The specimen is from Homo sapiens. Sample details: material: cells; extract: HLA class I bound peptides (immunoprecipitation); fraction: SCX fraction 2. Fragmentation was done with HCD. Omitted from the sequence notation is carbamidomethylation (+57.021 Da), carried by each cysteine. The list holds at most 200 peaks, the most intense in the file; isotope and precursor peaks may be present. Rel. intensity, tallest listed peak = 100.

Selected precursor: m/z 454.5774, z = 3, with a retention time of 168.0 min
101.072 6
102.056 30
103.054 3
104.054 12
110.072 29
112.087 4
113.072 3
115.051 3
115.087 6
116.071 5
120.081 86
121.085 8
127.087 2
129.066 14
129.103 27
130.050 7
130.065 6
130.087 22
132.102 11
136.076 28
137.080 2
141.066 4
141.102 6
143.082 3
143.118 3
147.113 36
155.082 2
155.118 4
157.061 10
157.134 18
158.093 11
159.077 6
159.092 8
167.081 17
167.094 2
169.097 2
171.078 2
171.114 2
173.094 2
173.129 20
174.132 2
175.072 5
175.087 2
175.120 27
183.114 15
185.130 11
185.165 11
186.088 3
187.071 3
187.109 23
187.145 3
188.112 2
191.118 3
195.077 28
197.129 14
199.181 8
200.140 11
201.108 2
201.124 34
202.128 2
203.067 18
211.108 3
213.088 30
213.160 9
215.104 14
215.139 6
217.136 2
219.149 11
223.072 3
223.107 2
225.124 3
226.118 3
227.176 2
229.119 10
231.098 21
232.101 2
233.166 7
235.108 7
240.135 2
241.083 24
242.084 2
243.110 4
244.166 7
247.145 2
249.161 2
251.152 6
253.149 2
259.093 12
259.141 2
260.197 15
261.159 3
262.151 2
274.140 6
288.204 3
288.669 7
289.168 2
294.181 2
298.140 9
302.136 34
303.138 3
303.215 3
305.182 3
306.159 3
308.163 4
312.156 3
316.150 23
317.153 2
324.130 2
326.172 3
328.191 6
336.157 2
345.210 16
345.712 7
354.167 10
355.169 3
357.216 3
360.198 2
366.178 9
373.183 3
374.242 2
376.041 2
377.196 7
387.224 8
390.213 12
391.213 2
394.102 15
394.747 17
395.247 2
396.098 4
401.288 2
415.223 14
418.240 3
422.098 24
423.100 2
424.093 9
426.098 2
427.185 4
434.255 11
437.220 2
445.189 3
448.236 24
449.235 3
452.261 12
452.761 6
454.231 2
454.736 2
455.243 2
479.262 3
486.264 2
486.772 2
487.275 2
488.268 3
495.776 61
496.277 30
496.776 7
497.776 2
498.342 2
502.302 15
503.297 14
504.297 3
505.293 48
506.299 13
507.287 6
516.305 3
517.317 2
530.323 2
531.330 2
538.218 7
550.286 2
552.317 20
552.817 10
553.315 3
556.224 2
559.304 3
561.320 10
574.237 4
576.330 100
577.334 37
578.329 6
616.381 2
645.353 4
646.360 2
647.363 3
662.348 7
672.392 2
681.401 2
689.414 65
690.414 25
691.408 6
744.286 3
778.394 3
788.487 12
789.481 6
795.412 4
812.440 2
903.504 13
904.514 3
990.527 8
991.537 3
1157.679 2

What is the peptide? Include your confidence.
EELSN[+0.9840]VLAAMRK (confidence 0.99)

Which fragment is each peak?
102.056 a1
104.054 immonium M
112.087 immonium R-NH3
129.103 y1-H2O
130.087 y1-NH3
147.113 y1
231.098 a2
232.101 a2 isotope
241.083 b2-H2O
242.084 b2-H2O isotope
253.149 y4 2+
259.093 b2
288.669 y5 2+
289.168 y5 2+ isotope
298.140 int(LSN[+0.9840]-H2O)
302.136 int(SN[+0.9840]V)
303.138 int(SN[+0.9840]V) isotope
303.215 y2
316.150 int(LSN[+0.9840])
317.153 int(LSN[+0.9840]) isotope
345.210 y6 2+
345.712 y6 2+ isotope
354.167 b3-H2O
355.169 b3-H2O isotope
394.747 y7 2+
395.247 y7 2+ isotope
415.223 int(LSN[+0.9840]V)
434.255 y3
452.261 y8 2+
452.761 y8 2+ isotope
486.772 y9-H2O 2+
487.275 y9-H2O 2+ isotope
488.268 y4-NH3
495.776 y9 2+
496.277 y9 2+ isotope
496.776 y9 2+ 2nd isotope
505.293 y4
506.299 y4 isotope
552.317 y10 2+
552.817 y10 2+ isotope
553.315 y10 2+ 2nd isotope
556.224 b5-H2O
559.304 y5-NH3
574.237 b5
576.330 y5
577.334 y5 isotope
672.392 y6-NH3
689.414 y6
690.414 y6 isotope
788.487 y7
903.504 y8
904.514 y8 isotope

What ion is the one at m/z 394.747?
m/z 394.747 is labelled y7 2+, which refers to the last 7 residues (VLAAMRK), charge 2+.